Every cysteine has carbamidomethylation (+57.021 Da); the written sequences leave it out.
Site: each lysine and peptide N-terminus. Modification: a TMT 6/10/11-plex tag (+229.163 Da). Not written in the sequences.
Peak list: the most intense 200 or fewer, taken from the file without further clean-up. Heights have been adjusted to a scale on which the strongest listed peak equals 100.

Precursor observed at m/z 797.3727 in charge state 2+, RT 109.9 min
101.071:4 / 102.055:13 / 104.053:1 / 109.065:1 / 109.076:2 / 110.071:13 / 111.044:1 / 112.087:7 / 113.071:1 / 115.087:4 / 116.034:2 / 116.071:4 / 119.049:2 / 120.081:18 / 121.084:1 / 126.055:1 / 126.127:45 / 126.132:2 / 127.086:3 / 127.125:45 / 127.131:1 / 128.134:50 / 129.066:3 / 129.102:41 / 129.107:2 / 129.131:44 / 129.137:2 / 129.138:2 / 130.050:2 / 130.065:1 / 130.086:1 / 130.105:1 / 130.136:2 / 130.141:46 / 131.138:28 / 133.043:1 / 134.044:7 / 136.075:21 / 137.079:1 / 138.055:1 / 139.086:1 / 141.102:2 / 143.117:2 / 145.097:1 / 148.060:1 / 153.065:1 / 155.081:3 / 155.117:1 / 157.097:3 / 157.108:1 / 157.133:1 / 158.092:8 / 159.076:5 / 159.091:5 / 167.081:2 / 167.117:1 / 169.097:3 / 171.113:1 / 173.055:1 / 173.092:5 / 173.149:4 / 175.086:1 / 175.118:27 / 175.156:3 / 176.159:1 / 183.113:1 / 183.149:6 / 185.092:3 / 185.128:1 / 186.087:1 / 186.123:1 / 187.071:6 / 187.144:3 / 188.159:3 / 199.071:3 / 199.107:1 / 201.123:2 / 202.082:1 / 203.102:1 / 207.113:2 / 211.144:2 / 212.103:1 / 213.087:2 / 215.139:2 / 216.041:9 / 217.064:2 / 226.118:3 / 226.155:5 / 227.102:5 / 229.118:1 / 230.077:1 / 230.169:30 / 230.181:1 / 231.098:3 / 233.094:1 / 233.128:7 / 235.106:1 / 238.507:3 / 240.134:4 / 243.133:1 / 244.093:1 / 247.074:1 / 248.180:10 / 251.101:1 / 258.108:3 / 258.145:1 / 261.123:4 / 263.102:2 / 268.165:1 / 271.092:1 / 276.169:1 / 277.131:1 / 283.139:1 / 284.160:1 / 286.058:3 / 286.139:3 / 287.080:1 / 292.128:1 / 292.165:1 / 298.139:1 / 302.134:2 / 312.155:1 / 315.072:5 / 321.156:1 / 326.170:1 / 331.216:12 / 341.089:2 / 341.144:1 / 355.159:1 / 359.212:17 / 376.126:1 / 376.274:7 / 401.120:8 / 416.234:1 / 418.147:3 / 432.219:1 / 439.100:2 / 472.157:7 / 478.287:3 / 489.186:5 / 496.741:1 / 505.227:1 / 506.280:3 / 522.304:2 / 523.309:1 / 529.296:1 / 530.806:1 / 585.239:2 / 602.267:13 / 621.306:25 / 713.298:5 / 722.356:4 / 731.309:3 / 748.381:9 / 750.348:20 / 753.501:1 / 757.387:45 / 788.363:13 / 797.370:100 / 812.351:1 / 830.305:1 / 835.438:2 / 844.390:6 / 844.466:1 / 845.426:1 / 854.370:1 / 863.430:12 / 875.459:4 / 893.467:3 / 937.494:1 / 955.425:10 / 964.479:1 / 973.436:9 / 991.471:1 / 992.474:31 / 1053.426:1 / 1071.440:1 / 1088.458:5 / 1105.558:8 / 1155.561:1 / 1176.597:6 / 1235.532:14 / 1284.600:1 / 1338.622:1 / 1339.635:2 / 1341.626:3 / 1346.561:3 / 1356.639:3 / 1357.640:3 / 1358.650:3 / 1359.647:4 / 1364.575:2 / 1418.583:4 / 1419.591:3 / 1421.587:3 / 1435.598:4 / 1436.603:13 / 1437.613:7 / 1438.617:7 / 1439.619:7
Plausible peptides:
#1 EFDEIELAY(ph)R [almost certain, 99%]
Modified residues: phosphorylation on Y9 | Monoisotopic mass: 1592.7326 Da | Matched intensity: 65% | Bonds covered: 9 of 9 | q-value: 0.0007 | From protein: Glutamate receptor ionotropic, NMDA 2B (Grin2b, Q01097) | Location: 1101-1110 | Order taken from the database: none
Fragment matches:
- 102.055: immonium E
- 112.087: immonium R-NH3
- 120.081: immonium F
- 121.084: immonium F M+1
- 126.127: reporter ion
- 126.132: reporter ion
- 127.125: reporter ion
- 127.131: reporter ion
- 128.134: reporter ion
- 129.131: reporter ion
- 129.137: reporter ion
- 129.138: reporter ion
- 130.136: reporter ion
- 130.141: reporter ion
- 131.138: reporter ion
- 136.075: immonium Y
- 137.079: immonium Y M+1
- 157.108: y1-H2O
- 157.133: int. LA-CO
- 158.092: y1-NH3
- 175.118: y1
- 185.128: int. LA
- 215.139: int. EI-CO
- 216.041: immonium Y(ph)
- 230.169: intact tag
- 235.106: int. FD-CO
- 243.133: int. EI
- 263.102: int. FD
- 287.080: int. AY(ph)-CO
- 315.072: int. AY(ph)
- 331.216: a1
- 359.212: b1
- 401.120: y2-NH3
- 418.147: y2
- 472.157: y3-NH3
- 478.287: a2
- 489.186: y3
- 505.227: int. FDEI
- 506.280: b2
- 585.239: y4-NH3
- 602.267: y4
- 621.306: b3
- 713.298: y5-H2O
- 722.356: a4
- 731.309: y5
- 748.381: precursor-H3PO4^2
- 750.348: b4
- 788.363: precursor-H2O^2
- 797.370: precursor^2
- 835.438: a5
- 844.390: y6
- 845.426: b5-H2O
- 863.430: b5
- 955.425: y7-H2O
- 964.479: a6
- 973.436: y7
- 992.474: b6
- 1071.440: y8-NH3
- 1088.458: y8
- 1105.558: b7
- 1176.597: b8
- 1235.532: y9

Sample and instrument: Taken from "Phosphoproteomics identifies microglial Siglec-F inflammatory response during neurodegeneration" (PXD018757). The sample was prepared from Mus musculus. Urea lysis, trypsin digestion, TMT 6/10-plex labelling, pTyr IP plus IMAC, pSer/pThr motif IP, high-pH fractionation, Fe-NTA; nanoLC-MS/MS on Q Exactive Plus/HF-X Orbitrap, HCD. Sample details: method: TMT labelled, phosphopeptide enrichment, LC-MS/MS; extract: phosphotyrosine enrichment. The digestion used trypsin. These are HCD spectra.